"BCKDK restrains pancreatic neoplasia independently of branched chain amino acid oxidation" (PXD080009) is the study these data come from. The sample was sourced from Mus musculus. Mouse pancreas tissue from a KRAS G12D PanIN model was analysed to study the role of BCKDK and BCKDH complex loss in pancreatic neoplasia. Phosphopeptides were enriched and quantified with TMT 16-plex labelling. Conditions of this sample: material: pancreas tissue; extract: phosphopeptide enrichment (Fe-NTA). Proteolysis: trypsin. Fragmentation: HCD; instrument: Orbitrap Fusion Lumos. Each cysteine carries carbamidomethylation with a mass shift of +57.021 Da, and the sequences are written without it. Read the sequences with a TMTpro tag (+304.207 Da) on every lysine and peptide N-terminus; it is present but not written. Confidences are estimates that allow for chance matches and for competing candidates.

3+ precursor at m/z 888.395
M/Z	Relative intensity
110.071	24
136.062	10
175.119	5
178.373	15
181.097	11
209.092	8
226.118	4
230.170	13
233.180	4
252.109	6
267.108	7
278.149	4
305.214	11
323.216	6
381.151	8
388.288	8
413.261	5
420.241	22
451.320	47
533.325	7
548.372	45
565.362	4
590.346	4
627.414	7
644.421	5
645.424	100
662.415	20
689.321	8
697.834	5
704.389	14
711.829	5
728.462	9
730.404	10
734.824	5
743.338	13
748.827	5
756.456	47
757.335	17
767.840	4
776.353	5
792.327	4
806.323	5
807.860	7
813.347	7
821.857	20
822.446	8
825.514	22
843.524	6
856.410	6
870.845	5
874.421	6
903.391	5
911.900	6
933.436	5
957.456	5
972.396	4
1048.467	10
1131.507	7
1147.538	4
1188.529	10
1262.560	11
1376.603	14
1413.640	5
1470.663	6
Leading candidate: DLGNCS(ph)DVDNHEPT(ph)PPK
Confidence in the match: 0.99
PTMs: phosphorylation on S6 and phosphorylation on T14
Intensity explained: 59%
Cleavages seen: 9 of 16
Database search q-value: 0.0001
From protein: G patch domain-containing protein 4 (Gpatch4, Q3TFK5)
Protein positions: 125-141
Protein's organism: Mus musculus
Residues whose order the peaks leave open: C5-H11, P13-T14
Annotation: immonium H = 110.071 | internal NH = 252.109 | internal HE = 267.108 | cleaved tag = 305.214 | y3²⁺ = 323.216 | internal NHE = 381.151 | y5-H3PO4²⁺ = 413.261 | b1 = 420.241 | y1 = 451.320 | b2 = 533.325 | y2 = 548.372 | b3 = 590.346 | y3-H2O = 627.414 | y3 = 645.424 | b4 = 704.389 | y4-H3PO4 = 728.462 | b11-H3PO4²⁺ = 757.335 | b11²⁺ = 806.323 | b12-H3PO4²⁺ = 821.857 | y5-H3PO4 = 825.514 | b12²⁺ = 870.845 | b6-H3PO4 = 933.436 | b7-H3PO4 = 1048.467 | b8-H3PO4 = 1147.538 | b9-H3PO4 = 1262.560 | b10-H3PO4 = 1376.603